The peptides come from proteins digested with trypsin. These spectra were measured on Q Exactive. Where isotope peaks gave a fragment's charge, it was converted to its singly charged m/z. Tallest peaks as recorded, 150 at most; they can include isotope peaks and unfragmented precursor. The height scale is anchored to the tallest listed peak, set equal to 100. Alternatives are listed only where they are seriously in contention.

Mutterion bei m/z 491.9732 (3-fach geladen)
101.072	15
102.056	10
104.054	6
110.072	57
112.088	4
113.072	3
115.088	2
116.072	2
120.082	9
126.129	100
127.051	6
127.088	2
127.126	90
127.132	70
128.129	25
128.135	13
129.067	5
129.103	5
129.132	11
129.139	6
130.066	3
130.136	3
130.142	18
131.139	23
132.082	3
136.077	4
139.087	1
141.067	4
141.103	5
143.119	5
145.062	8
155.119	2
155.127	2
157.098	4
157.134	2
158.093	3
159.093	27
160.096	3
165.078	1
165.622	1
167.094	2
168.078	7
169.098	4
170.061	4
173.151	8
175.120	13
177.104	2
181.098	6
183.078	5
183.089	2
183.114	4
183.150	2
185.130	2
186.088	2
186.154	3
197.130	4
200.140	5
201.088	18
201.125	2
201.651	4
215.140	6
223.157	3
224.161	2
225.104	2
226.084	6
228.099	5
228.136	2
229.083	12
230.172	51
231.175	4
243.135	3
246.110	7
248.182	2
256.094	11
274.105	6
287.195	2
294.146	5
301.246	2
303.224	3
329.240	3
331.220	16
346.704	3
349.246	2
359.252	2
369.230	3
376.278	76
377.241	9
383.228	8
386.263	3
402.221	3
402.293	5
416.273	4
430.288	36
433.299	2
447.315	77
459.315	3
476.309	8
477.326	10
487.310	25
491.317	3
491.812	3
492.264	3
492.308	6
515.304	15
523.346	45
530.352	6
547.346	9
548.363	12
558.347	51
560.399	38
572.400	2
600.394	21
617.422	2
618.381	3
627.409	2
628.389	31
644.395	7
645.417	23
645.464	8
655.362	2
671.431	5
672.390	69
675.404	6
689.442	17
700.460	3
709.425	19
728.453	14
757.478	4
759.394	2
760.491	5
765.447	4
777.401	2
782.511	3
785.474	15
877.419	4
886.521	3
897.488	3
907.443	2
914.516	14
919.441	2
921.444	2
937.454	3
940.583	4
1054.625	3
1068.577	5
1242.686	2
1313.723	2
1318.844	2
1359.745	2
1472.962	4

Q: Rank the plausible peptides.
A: [+229.1629]-TVQNLEIAK[+229.1629]
Confidence: confident, 99%

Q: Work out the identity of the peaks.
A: 101.072 = immonium Q, 102.056 = immonium E, 126.129 = tag reporter, 127.126 = tag reporter, 127.132 = tag reporter, 128.129 = tag reporter, 128.135 = tag reporter, 129.132 = tag reporter, 129.139 = tag reporter, 130.136 = tag reporter, 130.142 = tag reporter, 131.139 = tag reporter, 230.172 = tag ion, 231.175 = tag ion 13C, 303.224 = a1, 331.220 = b1, 359.252 = y1-17, 376.278 = y1, 402.293 = a2, 430.288 = b2, 447.315 = y2, 530.352 = a3, 558.347 = b3, 560.399 = y3, 644.395 = a4, 655.362 = b4-17, 671.431 = y4-18, 672.390 = b4, 689.442 = y4, 757.478 = a5, 785.474 = b5, 886.521 = a6, 897.488 = b6-17, 914.516 = b6